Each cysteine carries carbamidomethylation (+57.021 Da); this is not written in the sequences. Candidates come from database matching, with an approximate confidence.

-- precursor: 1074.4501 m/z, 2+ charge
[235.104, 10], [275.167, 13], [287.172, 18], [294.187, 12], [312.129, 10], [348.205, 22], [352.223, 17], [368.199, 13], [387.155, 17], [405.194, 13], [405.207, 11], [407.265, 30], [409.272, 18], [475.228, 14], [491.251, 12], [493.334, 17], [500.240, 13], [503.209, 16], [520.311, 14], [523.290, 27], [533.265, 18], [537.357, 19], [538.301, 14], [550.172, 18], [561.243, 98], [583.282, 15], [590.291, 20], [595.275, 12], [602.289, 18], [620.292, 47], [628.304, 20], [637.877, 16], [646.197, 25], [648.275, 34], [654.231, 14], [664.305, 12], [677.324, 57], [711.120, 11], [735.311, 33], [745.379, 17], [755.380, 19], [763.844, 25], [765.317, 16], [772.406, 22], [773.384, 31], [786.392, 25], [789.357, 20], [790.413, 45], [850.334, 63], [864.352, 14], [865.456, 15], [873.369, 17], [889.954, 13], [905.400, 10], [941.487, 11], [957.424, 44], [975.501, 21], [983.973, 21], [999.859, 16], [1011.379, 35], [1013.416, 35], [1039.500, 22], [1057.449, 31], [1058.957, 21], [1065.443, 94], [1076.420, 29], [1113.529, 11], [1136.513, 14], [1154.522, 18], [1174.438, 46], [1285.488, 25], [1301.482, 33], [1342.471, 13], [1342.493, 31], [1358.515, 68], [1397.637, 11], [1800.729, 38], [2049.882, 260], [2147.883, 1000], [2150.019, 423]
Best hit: SFLGSQGIGQCYDSSPCER (0.90)
PTMs: only the fixed ones
Calculated mass: 2146.9048 Da
Precursor error: -8.9 ppm
Bond coverage: 13 of 18
Protein: Basement membrane-specific heparan sulfate proteoglycan core protein (HSPG2, P98160)
Protein positions: 4092-4110
Taxon: Homo sapiens
Observed mass: 2146.886 Da
Peak assignments:
* 235.104 = b2
* 405.207 = b4
* 561.243 = y4
* 602.289 = b6-H2O
* 620.292 = b6
* 648.275 = y5
* 677.324 = b7
* 735.311 = y6
* 772.406 = b8-H2O
* 773.384 = b8-NH3
* 790.413 = b8
* 850.334 = y7
* 957.424 = y17++
* 975.501 = b10
* 1013.416 = y8
* 1065.443 = prec-H2O++
* 1301.482 = y10
* 1358.515 = y11
* 1800.729 = y16

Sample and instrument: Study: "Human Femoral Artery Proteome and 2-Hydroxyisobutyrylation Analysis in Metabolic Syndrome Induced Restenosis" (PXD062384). Material from Homo sapiens was analysed. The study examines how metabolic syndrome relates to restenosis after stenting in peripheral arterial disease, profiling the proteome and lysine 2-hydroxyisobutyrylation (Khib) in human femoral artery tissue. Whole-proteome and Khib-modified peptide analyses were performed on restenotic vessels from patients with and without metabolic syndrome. Protease used: trypsin. Data acquired on timsTOF Pro. The software merged each recognised isotope cluster into one peak at charge 1.